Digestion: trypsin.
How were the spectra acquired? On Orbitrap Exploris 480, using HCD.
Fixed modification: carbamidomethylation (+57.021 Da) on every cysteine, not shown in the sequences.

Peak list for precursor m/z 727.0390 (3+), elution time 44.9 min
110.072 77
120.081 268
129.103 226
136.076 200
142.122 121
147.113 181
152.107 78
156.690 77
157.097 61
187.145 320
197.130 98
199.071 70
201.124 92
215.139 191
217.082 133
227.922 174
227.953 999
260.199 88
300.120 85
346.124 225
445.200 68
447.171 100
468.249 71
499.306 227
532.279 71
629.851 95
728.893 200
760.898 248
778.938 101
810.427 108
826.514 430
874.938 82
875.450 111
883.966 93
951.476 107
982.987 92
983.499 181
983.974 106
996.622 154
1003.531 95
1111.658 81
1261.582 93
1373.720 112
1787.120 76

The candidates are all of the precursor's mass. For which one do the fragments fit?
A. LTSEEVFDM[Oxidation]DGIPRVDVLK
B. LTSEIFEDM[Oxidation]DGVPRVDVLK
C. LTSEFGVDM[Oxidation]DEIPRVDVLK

Chosen: A (LTSEEVFDM[Oxidation]DGIPRVDVLK).

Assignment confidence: 0.99
Peak identities: 120.081 (immonium F), 129.103 (y1-H2O), 147.113 (y1), 187.145 (a2), 197.130 (b2-H2O), 215.139 (b2), 260.199 (y2), 346.124 (SEE internal), 447.171 (TSEE internal), 629.851 (y11 2+), 728.893 (y13-CH4SO 2+), 760.898 (y13 2+), 810.427 (y14 2+), 826.514 (y7), 874.938 (y15 2+), 982.987 (y17 2+), 996.622 (y9), 1111.658 (y10), 1373.720 (y12)